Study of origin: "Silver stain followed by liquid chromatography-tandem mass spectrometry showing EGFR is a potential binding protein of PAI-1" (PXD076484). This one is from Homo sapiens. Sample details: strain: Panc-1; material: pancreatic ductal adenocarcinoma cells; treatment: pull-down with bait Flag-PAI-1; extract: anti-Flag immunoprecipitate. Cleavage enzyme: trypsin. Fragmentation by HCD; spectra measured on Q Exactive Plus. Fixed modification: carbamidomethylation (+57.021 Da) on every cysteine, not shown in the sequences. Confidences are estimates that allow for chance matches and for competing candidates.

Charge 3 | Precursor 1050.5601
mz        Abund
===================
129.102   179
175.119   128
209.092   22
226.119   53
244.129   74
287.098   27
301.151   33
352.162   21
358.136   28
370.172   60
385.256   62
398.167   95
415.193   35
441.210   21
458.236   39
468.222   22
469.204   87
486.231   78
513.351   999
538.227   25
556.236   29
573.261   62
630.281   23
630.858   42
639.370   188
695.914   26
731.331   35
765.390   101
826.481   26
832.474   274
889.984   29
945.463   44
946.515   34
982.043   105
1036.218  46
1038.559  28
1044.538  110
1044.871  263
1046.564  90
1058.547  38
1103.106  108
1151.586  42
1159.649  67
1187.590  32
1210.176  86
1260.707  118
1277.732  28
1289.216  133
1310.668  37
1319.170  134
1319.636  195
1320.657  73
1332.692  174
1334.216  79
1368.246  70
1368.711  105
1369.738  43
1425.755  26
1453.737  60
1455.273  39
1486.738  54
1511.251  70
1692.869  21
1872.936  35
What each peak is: 513.351 is y4, 832.474 is y14++, 639.370 is y11++, 1319.170 is b25++, 1289.216 is y23++, 175.119 is y1, 1260.707 is y22++, 1103.106 is y19++, 982.043 is y17++, 398.167 is b4-NH3, 1046.564 is y18++, 469.204 is b5-NH3, 1210.176 is y21++, 486.231 is b5, 244.129 is b2, 1368.246 is y25++, 1159.649 is y20++, 573.261 is b6, 385.256 is y3, 1486.738 is b15, 226.119 is b2-H2O, 945.463 is b10, 630.858 is y11-NH3++, 458.236 is a5, 1058.547 is b11, 1872.936 is b18, 415.193 is b4, 731.331 is b8, 301.151 is b3, 1187.590 is b12, 889.984 is y15++, 556.236 is b6-NH3, 1277.732 is y11, 358.136 is int. DGNA, 287.098 is int. DGN, 695.914 is y12++, 826.481 is y7, 630.281 is b7, 468.222 is b5-H2O
ID: KDGNASGTTLLEALDCILPPTRPTDKPLR (prob. 99%)
Modifications: only the fixed ones
Molecular formula: C135H229N39O45S
Error: +1.1 ppm
Bond coverage: 19 of 28
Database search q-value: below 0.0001